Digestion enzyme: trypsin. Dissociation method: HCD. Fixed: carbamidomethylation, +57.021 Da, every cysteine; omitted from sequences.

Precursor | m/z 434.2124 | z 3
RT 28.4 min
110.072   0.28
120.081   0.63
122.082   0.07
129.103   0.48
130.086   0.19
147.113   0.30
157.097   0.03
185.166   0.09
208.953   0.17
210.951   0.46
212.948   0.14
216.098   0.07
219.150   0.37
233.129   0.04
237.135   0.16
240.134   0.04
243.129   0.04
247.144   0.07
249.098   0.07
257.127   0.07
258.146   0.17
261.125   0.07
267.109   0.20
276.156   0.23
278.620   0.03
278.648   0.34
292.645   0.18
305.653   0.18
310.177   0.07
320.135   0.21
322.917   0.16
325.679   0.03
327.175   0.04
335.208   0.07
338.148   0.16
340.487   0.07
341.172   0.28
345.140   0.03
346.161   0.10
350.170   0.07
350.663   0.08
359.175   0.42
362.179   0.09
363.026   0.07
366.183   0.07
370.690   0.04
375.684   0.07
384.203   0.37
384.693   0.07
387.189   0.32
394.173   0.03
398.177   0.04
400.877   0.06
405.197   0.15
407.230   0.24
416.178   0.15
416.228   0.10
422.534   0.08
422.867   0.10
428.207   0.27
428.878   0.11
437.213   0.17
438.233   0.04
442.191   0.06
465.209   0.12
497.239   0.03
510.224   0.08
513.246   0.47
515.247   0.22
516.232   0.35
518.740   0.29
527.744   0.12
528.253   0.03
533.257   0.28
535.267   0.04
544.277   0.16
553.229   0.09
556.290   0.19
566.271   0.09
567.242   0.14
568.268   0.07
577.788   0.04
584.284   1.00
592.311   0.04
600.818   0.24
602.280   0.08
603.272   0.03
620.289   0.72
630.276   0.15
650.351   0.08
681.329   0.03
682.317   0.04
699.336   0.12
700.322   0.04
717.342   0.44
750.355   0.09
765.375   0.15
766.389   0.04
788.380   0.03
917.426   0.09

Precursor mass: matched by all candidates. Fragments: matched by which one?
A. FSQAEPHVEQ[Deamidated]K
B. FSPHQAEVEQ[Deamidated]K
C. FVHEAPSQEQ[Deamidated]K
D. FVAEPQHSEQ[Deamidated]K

Option C.

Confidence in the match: 0.99
Annotation: 584.284: b5, 620.289: y5, 120.081: immonium F, 129.103: y1-H2O, 513.246: b4, 717.342: y6, 359.175: y6^2, 219.150: a2, 384.203: b3, 516.232: y4-NH3, 387.189: y3-H2O, 147.113: y1, 518.740: y9-H2O^2, 110.072: immonium H, 341.172: b6^2, 533.257: y4, 428.207: prec-H2O^3, 276.156: y2, 515.247: y4-H2O, 320.135: internal-HEA-H2O, 267.109: internal-HE, 130.086: y1-NH3, 556.290: a5, 292.645: b5^2, 437.213: internal-VHEA, 258.146: y2-H2O, 338.148: internal-HEA, 237.135: internal-VH, 405.197: y3, 527.744: y9^2, 699.336: y6-H2O, 750.355: b7-H2O, 566.271: b5-H2O, 917.426: y8, 350.663: y6-NH3^2, 602.280: y5-H2O, 350.170: y6-H2O^2, 216.098: internal-SQ, 249.098: internal-HE-H2O, 257.127: b4^2, 247.144: b2, 568.268: y10-H2O^2, 375.684: b7-H2O^2, 442.191: internal-PSQE, 700.322: y6-NH3, 788.380: y7, 345.140: internal-SQE